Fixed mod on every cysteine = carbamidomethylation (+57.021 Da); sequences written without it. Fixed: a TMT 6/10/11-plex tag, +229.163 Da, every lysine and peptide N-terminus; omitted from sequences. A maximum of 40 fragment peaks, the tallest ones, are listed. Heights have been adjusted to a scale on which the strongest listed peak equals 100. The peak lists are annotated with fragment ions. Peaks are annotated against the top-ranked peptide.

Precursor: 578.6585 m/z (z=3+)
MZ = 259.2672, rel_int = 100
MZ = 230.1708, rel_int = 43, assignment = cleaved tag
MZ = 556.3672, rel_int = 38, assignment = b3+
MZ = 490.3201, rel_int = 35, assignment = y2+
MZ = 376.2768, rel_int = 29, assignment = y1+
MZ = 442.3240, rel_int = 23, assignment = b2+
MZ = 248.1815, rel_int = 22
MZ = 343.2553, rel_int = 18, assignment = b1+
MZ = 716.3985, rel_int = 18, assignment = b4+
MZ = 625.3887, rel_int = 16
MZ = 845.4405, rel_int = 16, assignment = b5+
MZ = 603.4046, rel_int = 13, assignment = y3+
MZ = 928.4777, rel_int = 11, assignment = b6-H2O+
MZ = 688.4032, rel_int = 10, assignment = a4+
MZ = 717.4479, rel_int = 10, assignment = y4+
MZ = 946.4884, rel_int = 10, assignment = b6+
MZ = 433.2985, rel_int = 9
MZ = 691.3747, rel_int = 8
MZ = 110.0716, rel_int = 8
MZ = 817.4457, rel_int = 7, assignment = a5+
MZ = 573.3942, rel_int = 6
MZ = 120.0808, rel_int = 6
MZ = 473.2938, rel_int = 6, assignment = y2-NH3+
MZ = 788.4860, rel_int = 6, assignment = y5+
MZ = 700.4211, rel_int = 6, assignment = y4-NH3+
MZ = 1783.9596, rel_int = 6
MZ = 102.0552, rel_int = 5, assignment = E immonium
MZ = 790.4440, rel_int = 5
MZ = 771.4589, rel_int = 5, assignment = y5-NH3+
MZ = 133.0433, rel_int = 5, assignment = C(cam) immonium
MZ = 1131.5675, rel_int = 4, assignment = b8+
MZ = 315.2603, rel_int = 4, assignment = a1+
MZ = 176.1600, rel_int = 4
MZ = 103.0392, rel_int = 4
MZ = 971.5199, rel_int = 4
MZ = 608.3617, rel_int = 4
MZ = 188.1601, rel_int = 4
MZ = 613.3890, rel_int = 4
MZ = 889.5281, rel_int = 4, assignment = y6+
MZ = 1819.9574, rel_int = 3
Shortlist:
  LVNCETANLNK - very high, 99%
Mods: only the fixed ones; Calculated mass: 1732.9548 Da; Explained intensity: 60%; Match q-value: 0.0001; From protein: Probable cell division protein WhiA (whiA, O06975); Organism: Bacillus subtilis; Order not fixed by the main ion series: none

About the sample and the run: The sample material stems from Bacillus subtilis PY79. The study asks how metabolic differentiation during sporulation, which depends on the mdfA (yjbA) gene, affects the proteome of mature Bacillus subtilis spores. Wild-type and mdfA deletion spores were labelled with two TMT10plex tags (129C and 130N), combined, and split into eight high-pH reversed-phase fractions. The sample: strain: PY79; material: mature spores; extract: high pH reversed-phase peptide fraction; fraction: 5. Protein digestion was performed with trypsin. The measurements were made on Orbitrap Fusion.